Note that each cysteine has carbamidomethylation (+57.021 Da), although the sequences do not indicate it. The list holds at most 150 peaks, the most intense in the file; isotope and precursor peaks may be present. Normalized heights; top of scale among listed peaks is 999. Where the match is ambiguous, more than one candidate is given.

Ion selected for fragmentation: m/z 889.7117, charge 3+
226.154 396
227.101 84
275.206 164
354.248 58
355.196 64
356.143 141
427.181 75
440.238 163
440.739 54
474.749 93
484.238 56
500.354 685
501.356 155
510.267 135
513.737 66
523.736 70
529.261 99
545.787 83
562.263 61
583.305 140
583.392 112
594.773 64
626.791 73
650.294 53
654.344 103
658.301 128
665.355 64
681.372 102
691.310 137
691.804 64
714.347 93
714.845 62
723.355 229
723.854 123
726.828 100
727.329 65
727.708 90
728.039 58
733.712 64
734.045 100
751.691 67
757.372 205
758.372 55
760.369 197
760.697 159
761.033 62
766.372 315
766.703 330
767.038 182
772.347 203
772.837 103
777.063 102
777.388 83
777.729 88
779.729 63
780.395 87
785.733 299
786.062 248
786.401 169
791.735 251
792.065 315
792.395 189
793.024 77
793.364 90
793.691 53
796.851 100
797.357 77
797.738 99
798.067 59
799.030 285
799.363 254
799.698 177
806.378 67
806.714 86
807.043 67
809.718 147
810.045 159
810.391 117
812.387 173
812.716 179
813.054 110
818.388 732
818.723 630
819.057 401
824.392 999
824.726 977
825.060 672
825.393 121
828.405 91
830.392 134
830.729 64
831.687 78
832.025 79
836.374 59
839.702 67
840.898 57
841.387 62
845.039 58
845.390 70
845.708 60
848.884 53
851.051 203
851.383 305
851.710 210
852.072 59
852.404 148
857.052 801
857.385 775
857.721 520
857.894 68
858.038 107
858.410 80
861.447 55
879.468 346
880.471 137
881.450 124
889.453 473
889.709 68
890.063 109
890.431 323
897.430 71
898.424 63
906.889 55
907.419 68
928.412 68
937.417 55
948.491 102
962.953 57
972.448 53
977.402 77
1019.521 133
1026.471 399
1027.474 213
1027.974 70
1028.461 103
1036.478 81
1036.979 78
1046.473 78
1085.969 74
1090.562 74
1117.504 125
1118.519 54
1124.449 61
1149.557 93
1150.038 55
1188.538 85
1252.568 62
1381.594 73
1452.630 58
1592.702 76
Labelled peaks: y2 +KK 275.206, y4 +PK 500.354, y5 +T[Phospho] 681.372, y7 +PT 879.468, y7++ 440.238, y8 +S[Phospho] 1046.473, y8++ 523.736, y9 +A 1117.504, y10 +A 1188.538, y10++ 594.773, y13++ +PEE 772.347, y21+++ 831.687, b5 529.261, b6 +E 658.301, b7 +V 757.372, b8 +A 828.405, b10 +S[Phospho]E 1124.449, y5-H3PO4 583.392, y8-H3PO4 948.491, y8-H2O 1028.461, y8-H3PO4++ 474.749, y9-H3PO4 1019.521, y9-H3PO4++ 510.267, y10-H3PO4 1090.562, y10-H3PO4++ 545.787, y11-H2O++ 650.294, y13-H3PO4++ 723.355, y16-H3PO4++ 906.889, b8-H2O 810.391, b9-H3PO4 897.430, b9-H2O 977.402, b10-H3PO4 1026.471, b10-H3PO4++ 513.737, b11-H3PO4++ 562.263, b12-H3PO4 1252.568, b12-H3PO4++ 626.791, b13-H3PO4 1381.594, b13-H3PO4++ 691.310, b14-H3PO4++ 726.828, p-H3PO4+++ 857.052, p+++ 889.709, int PK 226.154, int EP 227.101, int PKK 354.248, int PKE 355.196, int EPE 356.143, int PEEA 427.181, int PKEE 484.238, int PKEEV 583.305, int PKEEVA 654.344, y7++ M+1 440.739, y4 M+1 501.356, b13-H3PO4++ M+1 691.804, y13-H3PO4++ M+1 723.854, b14-H3PO4++ M+1 727.329, b7 M+1 758.372, y13++ M+1 772.837, y21+++ M+1 832.025, p-H3PO4+++ M+1 857.385, p-H3PO4+++ M+2 857.721, y7 M+1 880.471, b9-H3PO4 M+1 898.424, b10-H3PO4 M+1 1027.474, y9 M+1 1118.519
Likeliest peptide: SSPKEEVAS[Phospho]EPEEAAS[Phospho]PTT[Phospho]PKKK - very high, 98%
PTMs: phosphorylation on S9, phosphorylation on S16 and phosphorylation on T19
Formula: C103H174N27O49P3
Monoisotopic mass: 2666.1167 Da
Mass error: -1.3 ppm
Bond coverage: 13 of 22

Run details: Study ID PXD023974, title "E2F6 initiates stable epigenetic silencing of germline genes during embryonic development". Sample: Mus musculus. Anti-HA microbead immunoprecipitation from 1 mg nuclear extract, SDS elution, methanol/ammonium acetate precipitation, trypsin digestion; nanoLC-MS/MS on EASY-nLC 1000 with Q Exactive Plus, 160 min gradient; Mascot/Proline identification, spectral count quantification. Sample conditions: strain: E14TG2a embryonic stem cells; material: nuclear extract; genotype: 3xHA-E2F6 expressing; treatment: anti-HA immunoprecipitation. Acquisition was done on Q Exactive Plus.